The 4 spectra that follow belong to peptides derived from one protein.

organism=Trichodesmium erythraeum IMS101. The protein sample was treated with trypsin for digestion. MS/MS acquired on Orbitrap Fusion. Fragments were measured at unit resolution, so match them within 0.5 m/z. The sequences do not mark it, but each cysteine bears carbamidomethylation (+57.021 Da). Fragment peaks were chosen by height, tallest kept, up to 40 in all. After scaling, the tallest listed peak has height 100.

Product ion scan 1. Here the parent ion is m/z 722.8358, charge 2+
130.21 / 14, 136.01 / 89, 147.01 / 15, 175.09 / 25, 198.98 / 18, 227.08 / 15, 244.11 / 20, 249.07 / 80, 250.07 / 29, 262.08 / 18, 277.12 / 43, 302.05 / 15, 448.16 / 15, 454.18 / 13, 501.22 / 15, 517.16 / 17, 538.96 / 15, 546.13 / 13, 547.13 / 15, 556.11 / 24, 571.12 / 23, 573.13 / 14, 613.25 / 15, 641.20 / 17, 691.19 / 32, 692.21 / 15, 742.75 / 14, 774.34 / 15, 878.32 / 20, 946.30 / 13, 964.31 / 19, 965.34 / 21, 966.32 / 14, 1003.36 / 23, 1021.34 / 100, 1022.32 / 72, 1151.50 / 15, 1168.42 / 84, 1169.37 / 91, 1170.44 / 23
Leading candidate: IYFGSWNEWSR
ID confidence: 99%
Lower-ranked matches: n/a
Identified fragments:
130.21 / 14 <?>, 136.01 / 89 <imm. Y>, 147.01 / 15 <?>, 175.09 / 25 <y1>, 198.98 / 18 <?>, 227.08 / 15 <?>, 244.11 / 20 <y2-H2O>, 249.07 / 80 <a2>, 250.07 / 29 <?>, 262.08 / 18 <y2>, 277.12 / 43 <b2>, 302.05 / 15 <?>, 448.16 / 15 <y3>, 454.18 / 13 <?>, 501.22 / 15 <?>, 517.16 / 17 <?>, 538.96 / 15 <?>, 546.13 / 13 <?>, 547.13 / 15 <?>, 556.11 / 24 <?>, 571.12 / 23 <?>, 573.13 / 14 <?>, 613.25 / 15 <?>, 641.20 / 17 <?>, 691.19 / 32 <y5>, 692.21 / 15 <y5 M+1>, 742.75 / 14 <?>, 774.34 / 15 <?>, 878.32 / 20 <?>, 946.30 / 13 <y7-H2O>, 964.31 / 19 <y7>, 965.34 / 21 <?>, 966.32 / 14 <?>, 1003.36 / 23 <y8-H2O>, 1021.34 / 100 <y8>, 1022.32 / 72 <y8 M+1>, 1151.50 / 15 <y9-NH3>, 1168.42 / 84 <y9>, 1169.37 / 91 <?>, 1170.44 / 23 <?>

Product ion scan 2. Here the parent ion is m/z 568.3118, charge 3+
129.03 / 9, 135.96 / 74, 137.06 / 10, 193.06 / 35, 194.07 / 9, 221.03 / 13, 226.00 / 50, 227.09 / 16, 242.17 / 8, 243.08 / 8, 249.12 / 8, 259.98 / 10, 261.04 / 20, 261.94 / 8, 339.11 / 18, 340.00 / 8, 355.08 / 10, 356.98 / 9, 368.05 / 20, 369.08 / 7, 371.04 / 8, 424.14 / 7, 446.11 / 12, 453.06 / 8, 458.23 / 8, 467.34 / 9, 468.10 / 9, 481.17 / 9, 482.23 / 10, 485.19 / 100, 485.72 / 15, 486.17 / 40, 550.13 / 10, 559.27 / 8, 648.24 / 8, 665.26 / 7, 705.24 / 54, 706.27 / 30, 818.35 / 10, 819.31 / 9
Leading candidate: GYFLLQYLGYPQIK
ID confidence: 99%
Lower-ranked matches: n/a
Identified fragments:
129.03 / 9 <y1-H2O>, 135.96 / 74 <imm. Y>, 137.06 / 10 <?>, 193.06 / 35 <a2>, 194.07 / 9 <?>, 221.03 / 13 <b2>, 226.00 / 50 <?>, 227.09 / 16 <?>, 242.17 / 8 <y2-H2O>, 243.08 / 8 <?>, 249.12 / 8 <?>, 259.98 / 10 <y2>, 261.04 / 20 <?>, 261.94 / 8 <?>, 339.11 / 18 <?>, 340.00 / 8 <?>, 355.08 / 10 <?>, 356.98 / 9 <?>, 368.05 / 20 <b3>, 369.08 / 7 <?>, 371.04 / 8 <y3-NH3>, 424.14 / 7 <?>, 446.11 / 12 <?>, 453.06 / 8 <?>, 458.23 / 8 <?>, 467.34 / 9 <?>, 468.10 / 9 <?>, 481.17 / 9 <b4>, 482.23 / 10 <?>, 485.19 / 100 <y4>, 485.72 / 15 <?>, 486.17 / 40 <?>, 550.13 / 10 <?>, 559.27 / 8 <?>, 648.24 / 8 <y5>, 665.26 / 7 <?>, 705.24 / 54 <y6>, 706.27 / 30 <y6 M+1>, 818.35 / 10 <y7>, 819.31 / 9 <?>

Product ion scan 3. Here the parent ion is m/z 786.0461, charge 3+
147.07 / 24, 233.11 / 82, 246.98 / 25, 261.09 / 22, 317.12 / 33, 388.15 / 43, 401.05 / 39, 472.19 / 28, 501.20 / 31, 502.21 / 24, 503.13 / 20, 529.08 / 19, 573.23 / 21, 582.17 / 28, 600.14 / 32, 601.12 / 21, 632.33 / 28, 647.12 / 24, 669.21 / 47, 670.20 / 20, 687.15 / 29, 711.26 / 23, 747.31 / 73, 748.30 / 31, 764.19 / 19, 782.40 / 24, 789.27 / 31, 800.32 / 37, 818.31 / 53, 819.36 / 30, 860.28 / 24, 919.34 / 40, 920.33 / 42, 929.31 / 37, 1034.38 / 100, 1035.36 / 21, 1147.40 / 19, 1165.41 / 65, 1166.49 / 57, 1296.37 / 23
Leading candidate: IFPSSEAGASLMMDTADMLAAVK
ID confidence: 99%
Lower-ranked matches: n/a
Identified fragments:
147.07 / 24 <y1>, 233.11 / 82 <a2>, 246.98 / 25 <?>, 261.09 / 22 <b2>, 317.12 / 33 <y3>, 388.15 / 43 <y4>, 401.05 / 39 <?>, 472.19 / 28 <?>, 501.20 / 31 <y5>, 502.21 / 24 <?>, 503.13 / 20 <?>, 529.08 / 19 <?>, 573.23 / 21 <?>, 582.17 / 28 <?>, 600.14 / 32 <?>, 601.12 / 21 <?>, 632.33 / 28 <y6>, 647.12 / 24 <?>, 669.21 / 47 <?>, 670.20 / 20 <?>, 687.15 / 29 <?>, 711.26 / 23 <?>, 747.31 / 73 <y7>, 748.30 / 31 <y7 M+1>, 764.19 / 19 <?>, 782.40 / 24 <?>, 789.27 / 31 <b8>, 800.32 / 37 <y8-H2O>, 818.31 / 53 <y8>, 819.36 / 30 <y8 M+1>, 860.28 / 24 <b9>, 919.34 / 40 <y9>, 920.33 / 42 <?>, 929.31 / 37 <b10-H2O>, 1034.38 / 100 <y10>, 1035.36 / 21 <y10 M+1>, 1147.40 / 19 <y11-H2O>, 1165.41 / 65 <y11>, 1166.49 / 57 <y11 M+1>, 1296.37 / 23 <y12>

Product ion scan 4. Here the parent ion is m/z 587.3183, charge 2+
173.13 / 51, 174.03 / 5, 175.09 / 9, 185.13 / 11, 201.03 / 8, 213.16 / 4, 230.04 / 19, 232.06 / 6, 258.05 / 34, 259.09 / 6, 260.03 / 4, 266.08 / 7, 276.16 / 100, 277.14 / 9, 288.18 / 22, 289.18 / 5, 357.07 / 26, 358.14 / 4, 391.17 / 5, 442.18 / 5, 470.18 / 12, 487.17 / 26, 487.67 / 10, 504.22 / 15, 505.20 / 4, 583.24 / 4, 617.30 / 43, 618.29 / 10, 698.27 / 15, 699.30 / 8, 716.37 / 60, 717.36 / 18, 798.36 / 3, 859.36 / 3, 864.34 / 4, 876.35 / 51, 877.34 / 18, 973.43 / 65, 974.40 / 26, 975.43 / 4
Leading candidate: TVPCVIIDTR
ID confidence: 99%
Lower-ranked matches: n/a
Identified fragments:
173.13 / 51 <a2>, 174.03 / 5 <?>, 175.09 / 9 <y1>, 185.13 / 11 <?>, 201.03 / 8 <b2>, 213.16 / 4 <?>, 230.04 / 19 <?>, 232.06 / 6 <?>, 258.05 / 34 <y2-H2O>, 259.09 / 6 <?>, 260.03 / 4 <?>, 266.08 / 7 <?>, 276.16 / 100 <y2>, 277.14 / 9 <?>, 288.18 / 22 <?>, 289.18 / 5 <?>, 357.07 / 26 <?>, 358.14 / 4 <?>, 391.17 / 5 <y3>, 442.18 / 5 <?>, 470.18 / 12 <?>, 487.17 / 26 <?>, 487.67 / 10 <y8++>, 504.22 / 15 <y4>, 505.20 / 4 <y4 M+1>, 583.24 / 4 <?>, 617.30 / 43 <y5>, 618.29 / 10 <y5 M+1>, 698.27 / 15 <y6-H2O>, 699.30 / 8 <?>, 716.37 / 60 <y6>, 717.36 / 18 <y6 M+1>, 798.36 / 3 <?>, 859.36 / 3 <y7-NH3>, 864.34 / 4 <?>, 876.35 / 51 <y7>, 877.34 / 18 <y7 M+1>, 973.43 / 65 <y8>, 974.40 / 26 <y8 M+1>, 975.43 / 4 <?>

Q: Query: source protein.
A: thiosulfate sulfurtransferase (Tery_4532, Q10W62).

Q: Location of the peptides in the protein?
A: TVPCVIIDTR (32-41), GYFLLQYLGYPQIK (111-124), IFPSSEAGASLMMDTADMLAAVK (151-173), IYFGSWNEWSR (276-286).

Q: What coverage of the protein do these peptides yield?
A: covered=58; length=298 residues; coverage=19%